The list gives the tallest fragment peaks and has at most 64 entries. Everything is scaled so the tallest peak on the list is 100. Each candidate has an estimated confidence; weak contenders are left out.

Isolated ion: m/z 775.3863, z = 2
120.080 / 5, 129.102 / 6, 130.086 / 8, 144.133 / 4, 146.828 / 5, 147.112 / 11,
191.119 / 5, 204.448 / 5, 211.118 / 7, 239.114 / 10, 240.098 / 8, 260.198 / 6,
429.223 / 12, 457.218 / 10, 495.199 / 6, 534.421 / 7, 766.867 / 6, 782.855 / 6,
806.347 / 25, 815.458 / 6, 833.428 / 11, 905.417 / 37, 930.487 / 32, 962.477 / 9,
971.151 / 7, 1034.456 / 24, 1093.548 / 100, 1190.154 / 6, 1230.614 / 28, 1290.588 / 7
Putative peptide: FATHYDAVEQQLK, probability 0.99
Modified residues: none
Precursor error: +0.5 ppm
Backbone bonds with an ion: 9 of 12
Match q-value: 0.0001
Measured neutral mass: 1548.758 Da
Ions assigned:
- 1093.548: y9
- 905.417: b8
- 930.487: y8
- 1230.614: y10
- 806.347: b7
- 1034.456: b9
- 429.223: a4
- 147.112: y1
- 239.114: internal-TH
- 457.218: b4
- 130.086: y1-NH3
- 1290.588: b11
- 211.118: internal-TH-CO
- 766.867: prec-NH3^2
- 129.102: y1-H2O
- 815.458: y7
- 260.198: y2
- 191.119: a2
- 120.080: immonium F

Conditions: The study's record names Spodoptera frugiperda and Trichoplusia ni. Conditions of this sample: strain: High Five; material: cells; extract: tryptic peptides, high pH reversed-phase prefractionated; method: MaxQuant Andromeda peak list, HCD FTMS. The peptides come from proteins digested with trypsin. The peak lists were processed by MaxQuant, which moves fragments of known charge to their 1+ m/z.